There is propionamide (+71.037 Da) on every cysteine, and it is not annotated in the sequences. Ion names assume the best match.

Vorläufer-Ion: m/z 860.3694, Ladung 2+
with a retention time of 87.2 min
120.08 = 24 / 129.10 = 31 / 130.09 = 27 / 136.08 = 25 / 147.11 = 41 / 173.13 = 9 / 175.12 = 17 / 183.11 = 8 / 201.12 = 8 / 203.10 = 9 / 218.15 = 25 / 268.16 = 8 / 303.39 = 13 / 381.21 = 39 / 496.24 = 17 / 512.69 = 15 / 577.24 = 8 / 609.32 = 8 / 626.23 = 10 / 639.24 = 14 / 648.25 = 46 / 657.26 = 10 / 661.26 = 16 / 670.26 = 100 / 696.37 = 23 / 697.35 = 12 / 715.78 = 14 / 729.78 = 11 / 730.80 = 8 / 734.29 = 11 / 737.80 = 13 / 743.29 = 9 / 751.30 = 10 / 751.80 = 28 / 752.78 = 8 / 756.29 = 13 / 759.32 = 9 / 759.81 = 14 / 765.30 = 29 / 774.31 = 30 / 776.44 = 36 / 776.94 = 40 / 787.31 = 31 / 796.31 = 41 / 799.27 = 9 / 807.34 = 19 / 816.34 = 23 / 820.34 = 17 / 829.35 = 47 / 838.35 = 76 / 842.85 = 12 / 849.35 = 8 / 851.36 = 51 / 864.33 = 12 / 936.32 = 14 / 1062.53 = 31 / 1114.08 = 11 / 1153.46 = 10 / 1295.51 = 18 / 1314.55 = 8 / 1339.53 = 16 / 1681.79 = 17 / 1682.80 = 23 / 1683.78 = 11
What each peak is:
147.11,y1
218.15,y2
381.21,y3
496.24,y4
609.32,y5
696.37,y6
849.35,y7
730.80,y12++
759.32,y13++
203.10,b2
1339.53,b12
129.10,y1-H2O
130.09,y1-NH3
201.12,y2-NH3
1295.51,y11-H2O
577.24,b6-H2O
851.36,precursor-H2O++
120.08,immonium F
136.08,immonium Y
759.81,y13++ 13C
Candidate: TTGFGMIYDSLDYAK with a calcium ion in place of two protons (+37.947 Da) (unlocalised)
Reliability: 90%
Protein's organism: Homo sapiens

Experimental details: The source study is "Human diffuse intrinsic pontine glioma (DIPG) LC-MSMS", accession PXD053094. Sample species: Homo sapiens. Conditions of this sample: material: anti-Flag immunoprecipitate from whole-cell lysate; extract: Flag affinity pull-down, SDS-PAGE gel bands. The proteins underwent trypsin digestion. How were the spectra acquired? On Q Exactive HF, using HCD.